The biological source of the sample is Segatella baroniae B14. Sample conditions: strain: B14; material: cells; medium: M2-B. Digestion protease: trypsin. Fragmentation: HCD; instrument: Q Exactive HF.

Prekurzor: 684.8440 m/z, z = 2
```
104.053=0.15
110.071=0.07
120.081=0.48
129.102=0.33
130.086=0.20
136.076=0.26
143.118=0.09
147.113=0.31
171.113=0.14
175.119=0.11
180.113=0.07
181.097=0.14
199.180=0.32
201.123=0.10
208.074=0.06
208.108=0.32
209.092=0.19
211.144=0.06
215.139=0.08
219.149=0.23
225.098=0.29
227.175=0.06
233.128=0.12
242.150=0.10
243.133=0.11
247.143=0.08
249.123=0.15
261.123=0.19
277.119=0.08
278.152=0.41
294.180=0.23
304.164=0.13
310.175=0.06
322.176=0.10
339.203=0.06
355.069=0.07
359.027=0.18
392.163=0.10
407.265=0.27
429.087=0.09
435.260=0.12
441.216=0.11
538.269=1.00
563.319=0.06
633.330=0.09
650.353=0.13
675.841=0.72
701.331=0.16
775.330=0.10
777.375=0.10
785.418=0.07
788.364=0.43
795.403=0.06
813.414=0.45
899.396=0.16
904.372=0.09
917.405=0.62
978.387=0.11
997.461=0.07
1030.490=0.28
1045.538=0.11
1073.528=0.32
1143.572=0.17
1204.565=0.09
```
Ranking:
1. QPIIESYPYMK	secure
Calculated mass: 1367.6795 Da | Error: -4.4 ppm | Matched intensity: 66% | Bond coverage: 9 of 10 | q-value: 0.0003 | Protein: alpha-L-rhamnosidase (PBR_1225, D8DV25) | Protein's organism: Segatella baroniae | Neutral mass: 1367.673 Da
Fragment assignments:
```
104.053=0.15 = immonium M
110.071=0.07 = none
120.081=0.48 = none
129.102=0.33 = y1-H2O
130.086=0.20 = y1-NH3
136.076=0.26 = immonium Y
143.118=0.09 = none
147.113=0.31 = y1
171.113=0.14 = none
175.119=0.11 = none
180.113=0.07 = none
181.097=0.14 = none
199.180=0.32 = internal II-CO
201.123=0.10 = none
208.074=0.06 = none
208.108=0.32 = b2-H2O
209.092=0.19 = b2-NH3
211.144=0.06 = internal PI
215.139=0.08 = internal IE-CO
219.149=0.23 = none
225.098=0.29 = none
227.175=0.06 = internal II
233.128=0.12 = none
242.150=0.10 = none
243.133=0.11 = internal IE
247.143=0.08 = none
249.123=0.15 = none
261.123=0.19 = y2-NH3
277.119=0.08 = none
278.152=0.41 = y2
294.180=0.23 = none
304.164=0.13 = none
310.175=0.06 = none
322.176=0.10 = b3-NH3
339.203=0.06 = b3
355.069=0.07 = none
359.027=0.18 = none
392.163=0.10 = internal PYM
407.265=0.27 = none
429.087=0.09 = none
435.260=0.12 = b4-NH3
441.216=0.11 = y3
538.269=1.00 = y4
563.319=0.06 = b5-H2O
633.330=0.09 = none
650.353=0.13 = b6-H2O
675.841=0.72 = precursor-H2O^2+
701.331=0.16 = y5
775.330=0.10 = none
777.375=0.10 = none
785.418=0.07 = none
788.364=0.43 = y6
795.403=0.06 = none
813.414=0.45 = b7-H2O
899.396=0.16 = y7-H2O
904.372=0.09 = none
917.405=0.62 = y7
978.387=0.11 = none
997.461=0.07 = none
1030.490=0.28 = y8
1045.538=0.11 = none
1073.528=0.32 = b9-H2O
1143.572=0.17 = y9
1204.565=0.09 = b10-H2O
```